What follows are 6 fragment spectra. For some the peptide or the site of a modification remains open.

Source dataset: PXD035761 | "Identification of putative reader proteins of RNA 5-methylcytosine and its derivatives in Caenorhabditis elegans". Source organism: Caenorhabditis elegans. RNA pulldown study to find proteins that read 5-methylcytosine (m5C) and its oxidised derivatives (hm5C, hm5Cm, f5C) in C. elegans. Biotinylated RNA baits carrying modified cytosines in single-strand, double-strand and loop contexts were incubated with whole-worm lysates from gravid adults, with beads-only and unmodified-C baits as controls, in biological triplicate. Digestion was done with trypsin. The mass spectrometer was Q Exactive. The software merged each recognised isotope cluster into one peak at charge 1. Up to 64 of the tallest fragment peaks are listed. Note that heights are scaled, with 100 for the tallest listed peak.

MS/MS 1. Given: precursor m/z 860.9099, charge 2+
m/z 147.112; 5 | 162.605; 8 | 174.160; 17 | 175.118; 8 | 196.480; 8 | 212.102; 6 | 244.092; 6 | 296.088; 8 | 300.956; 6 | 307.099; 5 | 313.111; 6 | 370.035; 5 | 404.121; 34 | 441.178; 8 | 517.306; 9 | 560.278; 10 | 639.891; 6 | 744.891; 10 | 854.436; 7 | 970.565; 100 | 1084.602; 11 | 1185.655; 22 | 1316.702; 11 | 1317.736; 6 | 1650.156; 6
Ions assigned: {"175.118": "y(1)", "212.102": "NP internal", "244.092": "b(2)", "404.121": "b(3)", "517.306": "y(4)", "970.565": "y(9)", "1084.602": "y(10)", "1185.655": "y(11)", "1316.702": "y(12)"}
Peptide candidates:
- NEC[Carbamidomethyl]MTNPGSIVLTQR as its M+1 isotope (99%)
Formula: C69H118N22O25S2
Backbone bonds with an ion: 7 of 14
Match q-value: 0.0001

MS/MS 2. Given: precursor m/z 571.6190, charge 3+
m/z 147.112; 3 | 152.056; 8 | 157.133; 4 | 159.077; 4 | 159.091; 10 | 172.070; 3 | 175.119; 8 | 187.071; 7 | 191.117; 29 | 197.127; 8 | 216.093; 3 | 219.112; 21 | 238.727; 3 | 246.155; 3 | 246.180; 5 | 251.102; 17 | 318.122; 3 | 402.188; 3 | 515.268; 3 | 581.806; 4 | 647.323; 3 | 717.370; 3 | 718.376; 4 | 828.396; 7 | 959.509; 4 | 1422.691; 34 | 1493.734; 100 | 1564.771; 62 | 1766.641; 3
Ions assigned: {"175.119": "y(1)", "191.117": "a(2)", "197.127": "PV internal", "219.112": "b(2)", "318.122": "y(2)-17", "581.806": "y(9)(2+)", "647.323": "y(5)", "1422.691": "y(11)", "1493.734": "y(12)", "1564.771": "y(13)"}
Peptide candidates:
- FAAMERPVYQAIC[Carbamidomethyl]R as its M+1 isotope (90%)
Formula: C75H118N22O20S2
Backbone bonds with an ion: 6 of 13
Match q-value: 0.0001

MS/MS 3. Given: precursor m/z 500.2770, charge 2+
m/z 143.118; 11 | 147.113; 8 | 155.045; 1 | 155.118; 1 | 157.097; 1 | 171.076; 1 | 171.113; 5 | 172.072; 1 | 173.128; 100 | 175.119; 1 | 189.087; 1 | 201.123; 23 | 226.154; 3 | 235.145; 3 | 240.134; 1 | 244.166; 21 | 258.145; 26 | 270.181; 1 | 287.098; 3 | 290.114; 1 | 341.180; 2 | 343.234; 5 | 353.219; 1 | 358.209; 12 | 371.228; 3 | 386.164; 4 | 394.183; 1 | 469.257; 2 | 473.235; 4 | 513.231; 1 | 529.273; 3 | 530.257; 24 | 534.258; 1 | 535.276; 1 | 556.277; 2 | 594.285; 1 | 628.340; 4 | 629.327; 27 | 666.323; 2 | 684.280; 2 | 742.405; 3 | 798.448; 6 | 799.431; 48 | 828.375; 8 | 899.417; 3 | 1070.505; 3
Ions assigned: {"143.118": "GI-28 internal", "147.113": "y(1)", "157.097": "VG internal", "171.113": "GI internal", "173.128": "a(2)", "201.123": "b(2)", "226.154": "y(2)-18", "240.134": "b(3)-18", "244.166": "y(2)", "258.145": "b(3)", "270.181": "VGI internal", "287.098": "GN[Deamidated]N internal", "341.180": "y(3)-17", "343.234": "a(4)", "353.219": "b(4)-18", "358.209": "y(3)", "371.228": "b(4)", "386.164": "VGN[Deamidated]N internal", "473.235": "y(4)", "513.231": "y(5)-17", "530.257": "y(5)", "629.327": "y(6)", "742.405": "y(7)", "799.431": "y(8)"}
Peptide candidates:
- TVGIVGN[Deamidated]NPK (90%)
- TVGIVGNN[Deamidated]PK (5%)
The doubt is over which residue is modified.
Formula: C43H74N12O15
Backbone bonds with an ion: 8 of 9
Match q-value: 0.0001

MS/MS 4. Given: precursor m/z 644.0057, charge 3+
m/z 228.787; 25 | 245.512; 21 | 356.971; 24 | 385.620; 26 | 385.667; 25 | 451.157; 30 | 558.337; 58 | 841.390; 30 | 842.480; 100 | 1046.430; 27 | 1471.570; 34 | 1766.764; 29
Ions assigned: {"558.337": "y(5)", "841.390": "b(9)", "842.480": "y(8)"}
Peptide candidates:
- QADVGPAAMFVGNIVQGVR as its M+1 isotope (60%)
- something else (40%)

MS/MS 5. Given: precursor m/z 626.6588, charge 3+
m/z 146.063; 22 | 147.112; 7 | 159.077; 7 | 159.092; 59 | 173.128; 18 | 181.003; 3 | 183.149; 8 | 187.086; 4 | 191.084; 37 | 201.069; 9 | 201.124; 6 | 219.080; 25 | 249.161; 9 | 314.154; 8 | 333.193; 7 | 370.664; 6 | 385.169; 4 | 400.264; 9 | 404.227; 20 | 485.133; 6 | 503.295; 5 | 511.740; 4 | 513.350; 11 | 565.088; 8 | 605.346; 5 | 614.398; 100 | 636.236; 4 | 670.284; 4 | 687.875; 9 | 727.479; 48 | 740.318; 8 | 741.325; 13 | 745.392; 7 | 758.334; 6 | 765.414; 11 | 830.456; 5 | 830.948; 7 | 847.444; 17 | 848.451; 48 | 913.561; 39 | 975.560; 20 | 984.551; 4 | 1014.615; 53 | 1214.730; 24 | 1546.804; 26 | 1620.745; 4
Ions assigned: {"147.112": "y(1)", "159.092": "immonium W", "173.128": "SL-28 internal", "191.084": "a(2)", "201.069": "b(2)-18", "201.124": "SL internal", "219.080": "b(2)", "314.154": "b(3)-18", "400.264": "y(3)", "513.350": "y(4)", "614.398": "y(5)", "687.875": "y(11)(2+)", "727.479": "y(6)", "745.392": "y(12)(2+)", "830.456": "y(14)(2+)", "913.561": "y(7)", "1014.615": "y(8)", "1214.730": "y(10)", "1546.804": "y(13)"}
Peptide candidates:
- MSLGN[Deamidated]C[Carbamidomethyl]SLTWITIRPK (99%)
Formula: C82H136N22O24S2
Backbone bonds with an ion: 12 of 15
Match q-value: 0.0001

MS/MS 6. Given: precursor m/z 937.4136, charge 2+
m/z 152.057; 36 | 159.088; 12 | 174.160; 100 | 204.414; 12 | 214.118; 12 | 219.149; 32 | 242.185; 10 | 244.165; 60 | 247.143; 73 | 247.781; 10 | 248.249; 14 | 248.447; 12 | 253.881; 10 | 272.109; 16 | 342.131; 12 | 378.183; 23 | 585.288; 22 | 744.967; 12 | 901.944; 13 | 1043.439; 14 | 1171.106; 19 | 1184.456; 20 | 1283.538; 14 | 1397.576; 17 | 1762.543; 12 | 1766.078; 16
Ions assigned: {"214.118": "VN internal", "219.149": "a(2)", "244.165": "y(2)", "247.143": "b(2)", "342.131": "PED internal", "378.183": "b(3)", "585.288": "y(5)", "1184.456": "y(10)", "1397.576": "y(12)"}
Peptide candidates:
- FVMVNVED[Dehydrated]DEEPEDPK (15%)
- FVMVNVEDD[Dehydrated]EEPEDPK (15%)
- something else (70%)
The doubt is over which residue is modified.